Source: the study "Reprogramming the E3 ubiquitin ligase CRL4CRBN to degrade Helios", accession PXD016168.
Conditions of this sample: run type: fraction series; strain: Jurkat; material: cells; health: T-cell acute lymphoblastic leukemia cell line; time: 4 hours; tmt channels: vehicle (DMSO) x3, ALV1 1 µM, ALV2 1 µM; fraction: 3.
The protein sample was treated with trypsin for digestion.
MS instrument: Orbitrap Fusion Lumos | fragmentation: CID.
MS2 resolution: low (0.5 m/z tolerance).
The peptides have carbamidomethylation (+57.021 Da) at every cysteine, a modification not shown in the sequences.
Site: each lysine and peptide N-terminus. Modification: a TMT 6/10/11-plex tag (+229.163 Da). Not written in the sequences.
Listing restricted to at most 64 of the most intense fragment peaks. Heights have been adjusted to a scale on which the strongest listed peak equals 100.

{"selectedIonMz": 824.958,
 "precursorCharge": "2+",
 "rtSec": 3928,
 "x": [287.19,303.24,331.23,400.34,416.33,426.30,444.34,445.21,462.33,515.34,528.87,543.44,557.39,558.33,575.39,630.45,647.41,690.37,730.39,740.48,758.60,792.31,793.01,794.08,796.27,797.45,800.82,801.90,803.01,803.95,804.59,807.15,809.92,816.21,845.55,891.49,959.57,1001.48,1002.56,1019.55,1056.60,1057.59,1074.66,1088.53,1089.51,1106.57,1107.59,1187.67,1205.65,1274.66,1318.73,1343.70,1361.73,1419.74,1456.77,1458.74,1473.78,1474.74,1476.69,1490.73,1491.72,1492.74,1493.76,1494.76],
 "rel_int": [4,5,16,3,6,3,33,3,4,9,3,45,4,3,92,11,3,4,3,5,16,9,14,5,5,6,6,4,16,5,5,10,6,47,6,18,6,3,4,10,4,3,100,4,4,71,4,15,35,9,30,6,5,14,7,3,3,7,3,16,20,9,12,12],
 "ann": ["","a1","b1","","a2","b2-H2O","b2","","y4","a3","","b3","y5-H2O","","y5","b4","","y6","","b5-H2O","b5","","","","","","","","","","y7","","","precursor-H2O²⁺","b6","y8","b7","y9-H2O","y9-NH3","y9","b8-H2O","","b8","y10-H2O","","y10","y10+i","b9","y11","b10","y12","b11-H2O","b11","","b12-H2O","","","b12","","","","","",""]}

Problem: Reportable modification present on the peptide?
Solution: No modifications to list.

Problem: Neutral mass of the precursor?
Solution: 1647.901 Da, the result of (m/z minus 1.00728) times 2.

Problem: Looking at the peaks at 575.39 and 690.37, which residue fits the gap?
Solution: The spacing of 114.98 matches aspartate (D), whose residue mass is 115.03.

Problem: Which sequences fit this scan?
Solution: TLVSQSNDLSSLR (confident, 99%)

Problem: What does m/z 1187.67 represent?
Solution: The ion at m/z 1187.67 is b9, corresponding to the first 9 residues (TLVSQSNDL), charge 1+.